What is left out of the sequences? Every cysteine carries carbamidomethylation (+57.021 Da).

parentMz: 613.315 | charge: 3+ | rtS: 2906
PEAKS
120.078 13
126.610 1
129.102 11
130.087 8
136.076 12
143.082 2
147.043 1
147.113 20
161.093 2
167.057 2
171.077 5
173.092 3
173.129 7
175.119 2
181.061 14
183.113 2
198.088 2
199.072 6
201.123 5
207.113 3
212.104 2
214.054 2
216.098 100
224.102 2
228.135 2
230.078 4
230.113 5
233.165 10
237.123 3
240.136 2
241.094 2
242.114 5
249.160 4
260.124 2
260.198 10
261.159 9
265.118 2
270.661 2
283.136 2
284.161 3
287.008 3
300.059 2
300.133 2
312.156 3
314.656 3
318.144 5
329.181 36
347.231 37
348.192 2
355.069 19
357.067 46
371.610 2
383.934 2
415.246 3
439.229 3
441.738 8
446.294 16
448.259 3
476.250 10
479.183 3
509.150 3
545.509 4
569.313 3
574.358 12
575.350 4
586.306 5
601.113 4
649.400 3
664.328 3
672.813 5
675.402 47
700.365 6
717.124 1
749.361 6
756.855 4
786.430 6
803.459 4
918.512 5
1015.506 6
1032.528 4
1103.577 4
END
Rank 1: SQIFSTAADNQTQVSIK, 99%
Mods: none; Molecular formula: C78H128N22O29; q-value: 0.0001; Source protein: Heat shock protein 70 (PF3D7_1134000, Q8II24); Protein positions: 457-473; Taxon: Plasmodium falciparum; Neutral mass: 1836.923 Da
Fragment ions: {"F immonium": 120.078, "y1-H2O": 129.102, "y1-NH3": 130.087, "int(AA)": 143.082, "y1": 147.113, "int(TA)": 173.092, "int(SI-CO)": 173.129, "int(SI-H2O)": 183.113, "b2-H2O": 198.088, "b2-NH3": 199.072, "int(SI)": 201.123, "int(QT-H2O)": 212.104, "b2": 216.098, "int(QV)": 228.135, "int(DN)": 230.078, "int(QT)": 230.113, "int(IF-CO)": 233.165, "int(STA-H2O)": 242.114, "int(STA)": 260.124, "y2": 260.198, "int(IF)": 261.159, "b3-NH3": 312.156, "b3": 329.181, "y3": 347.231, "int(IFS)": 348.192, "y4": 446.294, "a4": 448.259, "b4": 476.250, "y5": 574.358, "b6": 664.328, "y6": 675.402, "y7-NH3": 786.430, "y7": 803.459, "y9-NH3": 1015.506, "y9": 1032.528, "y10": 1103.577}

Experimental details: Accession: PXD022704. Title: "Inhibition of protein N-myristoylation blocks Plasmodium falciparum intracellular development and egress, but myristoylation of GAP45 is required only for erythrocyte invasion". Organism: Plasmodium falciparum 3D7. Experimental condition: strain: 3D7; material: schizont-stage parasites (saponin-lysed infected erythrocytes); treatment: vehicle (DMSO); time: 11 hours labelling, 34 to 45 hours post-invasion; medium: RPMI 1640 with Albumax II; extract: YnMyr-labelled proteins, neutravidin enriched. Peptides were generated by digestion with trypsin. MS instrument: Q Exactive.